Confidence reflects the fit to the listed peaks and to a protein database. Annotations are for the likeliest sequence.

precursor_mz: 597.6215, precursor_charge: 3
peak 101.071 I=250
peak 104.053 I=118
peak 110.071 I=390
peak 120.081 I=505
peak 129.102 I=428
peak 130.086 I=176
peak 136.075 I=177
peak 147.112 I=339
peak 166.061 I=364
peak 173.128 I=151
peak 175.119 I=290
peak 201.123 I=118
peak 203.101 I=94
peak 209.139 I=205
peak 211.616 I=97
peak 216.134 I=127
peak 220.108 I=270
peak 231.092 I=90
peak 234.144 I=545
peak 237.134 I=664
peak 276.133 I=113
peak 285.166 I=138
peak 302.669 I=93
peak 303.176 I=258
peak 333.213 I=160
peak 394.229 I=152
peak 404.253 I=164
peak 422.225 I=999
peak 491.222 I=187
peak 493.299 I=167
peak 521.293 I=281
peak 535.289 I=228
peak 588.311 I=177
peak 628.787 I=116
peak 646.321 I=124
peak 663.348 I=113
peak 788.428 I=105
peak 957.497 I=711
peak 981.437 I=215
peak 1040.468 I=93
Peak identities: 147.112 = y1+ | 234.144 = y2+ | 333.213 = y3+ | 404.253 = y4+ | 535.289 = y5+ | 663.348 = y6+ | 1040.468 = y9+ | 285.166 = b2+ | 422.225 = b3+ | 211.616 = b3++ | 521.293 = b4+ | 981.437 = b8+ | 491.222 = b8++ | 628.787 = b10++ | 129.102 = y1-H2O+ | 130.086 = y1-NH3+ | 216.134 = y2-H2O+ | 646.321 = y6-NH3+ | 203.101 = b3-NH3++ | 302.669 = b5-H2O++ | 394.229 = a3+ | 493.299 = a4+ | 173.128 = internal VT-CO | 201.123 = internal VT | 209.139 = internal HV-CO | 237.134 = internal HV | 276.133 = internal FQ | 101.071 = immonium Q | 104.053 = immonium M | 110.071 = immonium H | 120.081 = immonium F
Best candidate: RQHVTEDDFQMAVSK
Estimated confidence: near certain, 99%
Also possible: none
Elemental formula: C75H119N23O26S
Monoisotopic mass: 1789.8417 Da
Precursor mass error: +0.5 ppm
Bonds covered: 11 of 14
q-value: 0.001
Measured neutral mass: 1789.843 Da
Residues the ladder does not order: R1-Q2, T5-E6

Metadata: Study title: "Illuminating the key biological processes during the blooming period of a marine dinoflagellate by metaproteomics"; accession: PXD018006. Organism(s): Prorocentrum donghaiense. The sample: material: cells (field phytoplankton); setting: coastal sea, dinoflagellate bloom area; extract: tryptic peptides, high-pH reversed-phase fraction. Proteolytic enzyme: trypsin. MS instrument: Q Exactive HF | fragmentation: HCD.